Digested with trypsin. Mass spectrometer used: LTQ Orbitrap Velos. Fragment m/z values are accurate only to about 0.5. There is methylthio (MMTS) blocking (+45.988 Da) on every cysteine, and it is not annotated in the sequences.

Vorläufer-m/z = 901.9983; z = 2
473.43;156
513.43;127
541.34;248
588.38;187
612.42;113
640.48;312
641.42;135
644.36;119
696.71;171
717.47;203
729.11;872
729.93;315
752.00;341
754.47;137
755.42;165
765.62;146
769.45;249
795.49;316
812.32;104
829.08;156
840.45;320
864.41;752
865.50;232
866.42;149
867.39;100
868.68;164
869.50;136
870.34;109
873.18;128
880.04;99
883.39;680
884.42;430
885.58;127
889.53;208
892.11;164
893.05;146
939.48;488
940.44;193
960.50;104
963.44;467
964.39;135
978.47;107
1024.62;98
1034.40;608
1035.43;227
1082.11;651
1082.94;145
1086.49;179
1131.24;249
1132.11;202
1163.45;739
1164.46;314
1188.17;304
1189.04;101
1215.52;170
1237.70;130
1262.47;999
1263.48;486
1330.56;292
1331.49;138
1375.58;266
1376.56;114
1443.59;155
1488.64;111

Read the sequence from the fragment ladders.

The uncharged mass of the precursor at m/z 901.9983 (2+) is 1801.982 Da.

y ions in order from the C-terminus, measured from water plus a proton (19.018):
y(n) 588.38: +569.36 = a gap, left open
y(n) 717.47: +129.09 = E
y(n) 864.41: +146.94 = F
y(n) 963.44: +99.03 = V
y(n) 1034.40: +70.96 = A
y(n) 1163.45: +129.05 = E
y(n) 1262.47: +99.02 = V
y(n) 1375.58: +113.11 = L/I
y(n) 1488.64: +113.06 = L/I
Delta (MH+ - last y): 314.35 = a gap that may be K/Q + W (this step gives no order)

b ions: N-terminus first, starting mass one proton (1.007):
b(n) 541.34: +540.33 = a gap, left open
b(n) 640.48: +99.14 = V
b(n) 769.45: +128.97 = E
b(n) 840.45: +71.00 = A
b(n) 939.48: +99.03 = V
b(n) 1086.49: +147.01 = F
b(n) 1215.52: +129.03 = E
b(n) 1330.56: +115.04 = D
b(n) 1443.59: +113.03 = L/I
What remains between the final b ion and the whole peptide (MH+, less water)? 341.39 = a gap, left open

Combined: [314.35]LLVEAVFEDL[341.39]. These steps give only the mass of each gap. Any L could be I.

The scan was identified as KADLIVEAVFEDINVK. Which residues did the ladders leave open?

The gap of 314.35 is KAD, calculated 314.159.
The gap of 341.39 is NVK, calculated 341.206.
Whole peptide: calculated 1801.983 Da, measured 1801.982.

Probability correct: 0.99
Ion assignments: 473.43: y4 or y8-18^2, 541.34: b5, 588.38: y5, 612.42: a6, 640.48: b6, 641.42: b6 isotope, 717.47: y6, 769.45: b7, 829.08: b15^2 or y15-18^2, 840.45: b8, 864.41: y7, 865.50: y7 isotope, 939.48: b9, 940.44: b9 isotope, 963.44: y8, 964.39: y8 isotope, 1034.40: y9, 1035.43: y9 isotope, 1086.49: b10, 1163.45: y10, 1164.46: y10 isotope, 1215.52: b11, 1262.47: y11, 1263.48: y11 isotope, 1330.56: b12, 1331.49: b12 isotope, 1375.58: y12, 1376.56: y12 isotope, 1443.59: b13, 1488.64: y13